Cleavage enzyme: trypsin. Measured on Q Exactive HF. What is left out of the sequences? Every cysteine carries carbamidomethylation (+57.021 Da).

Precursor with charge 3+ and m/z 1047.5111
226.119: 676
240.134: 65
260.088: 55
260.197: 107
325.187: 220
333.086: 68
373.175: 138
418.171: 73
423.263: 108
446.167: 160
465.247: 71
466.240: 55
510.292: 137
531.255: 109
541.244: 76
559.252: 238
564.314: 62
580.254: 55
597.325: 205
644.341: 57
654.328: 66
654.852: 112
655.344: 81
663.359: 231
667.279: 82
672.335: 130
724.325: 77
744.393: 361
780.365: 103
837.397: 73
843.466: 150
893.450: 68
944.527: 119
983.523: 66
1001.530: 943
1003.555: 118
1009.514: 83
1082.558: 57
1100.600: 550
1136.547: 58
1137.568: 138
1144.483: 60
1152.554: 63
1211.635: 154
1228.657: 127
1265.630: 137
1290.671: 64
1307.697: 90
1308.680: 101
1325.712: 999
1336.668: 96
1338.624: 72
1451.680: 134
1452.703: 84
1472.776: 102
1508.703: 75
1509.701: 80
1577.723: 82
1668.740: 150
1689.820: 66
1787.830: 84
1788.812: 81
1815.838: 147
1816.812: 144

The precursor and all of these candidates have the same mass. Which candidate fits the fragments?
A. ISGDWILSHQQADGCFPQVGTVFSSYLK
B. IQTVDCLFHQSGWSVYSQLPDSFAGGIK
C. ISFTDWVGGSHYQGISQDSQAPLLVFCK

Choice A, ISGDWILSHQQADGCFPQVGTVFSSYLK.

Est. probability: 0.99
Annotation: 226.119 [internal-PQ], 240.134 [b3-H2O], 260.088 [internal-SGD], 260.197 [y2], 325.187 [internal-PQV], 333.086 [internal-DGC], 373.175 [b4], 423.263 [y3], 446.167 [internal-SGDW], 466.240 [internal-LSHQ], 510.292 [y4], 531.255 [a5], 541.244 [b5-H2O], 559.252 [b5], 597.325 [y5], 644.341 [a6], 654.328 [b6-H2O], 654.852 [y12-NH3 2+], 663.359 [y12 2+], 672.335 [b6], 744.393 [y6], 843.466 [y7], 983.523 [y9-H2O], 1001.530 [y9], 1009.514 [b9], 1100.600 [y10], 1137.568 [b10], 1211.635 [y11-NH3], 1228.657 [y11], 1265.630 [b11], 1307.697 [y12-H2O], 1308.680 [y12-NH3], 1325.712 [y12], 1336.668 [b12], 1451.680 [b13], 1472.776 [y13], 1508.703 [b14], 1509.701 [b14 M+1], 1668.740 [b15], 1689.820 [y15], 1787.830 [y16-NH3]